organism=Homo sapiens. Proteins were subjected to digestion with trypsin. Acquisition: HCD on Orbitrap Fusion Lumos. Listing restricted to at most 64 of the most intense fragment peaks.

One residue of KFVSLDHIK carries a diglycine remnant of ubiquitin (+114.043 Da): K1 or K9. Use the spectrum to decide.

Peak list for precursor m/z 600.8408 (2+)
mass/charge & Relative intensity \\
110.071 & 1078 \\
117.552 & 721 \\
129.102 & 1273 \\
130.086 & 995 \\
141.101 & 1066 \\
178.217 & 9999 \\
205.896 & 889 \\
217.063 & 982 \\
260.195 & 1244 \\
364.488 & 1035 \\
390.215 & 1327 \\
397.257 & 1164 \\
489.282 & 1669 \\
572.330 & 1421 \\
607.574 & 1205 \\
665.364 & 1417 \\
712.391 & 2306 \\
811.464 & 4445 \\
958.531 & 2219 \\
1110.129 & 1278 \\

y6 at 712.391, y7 at 811.464 and y8 at 958.531 will fit K1 but will not fit K9. The peptide is K(gg)FVSLDHIK; the site is K1.

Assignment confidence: 99%
Identified fragments:
  110.071 H immonium
  129.102 y1-H2O
  130.086 y1-NH3
  260.195 y2
  390.215 b2
  397.257 y3
  489.282 b3
  712.391 y6
  811.464 y7
  958.531 y8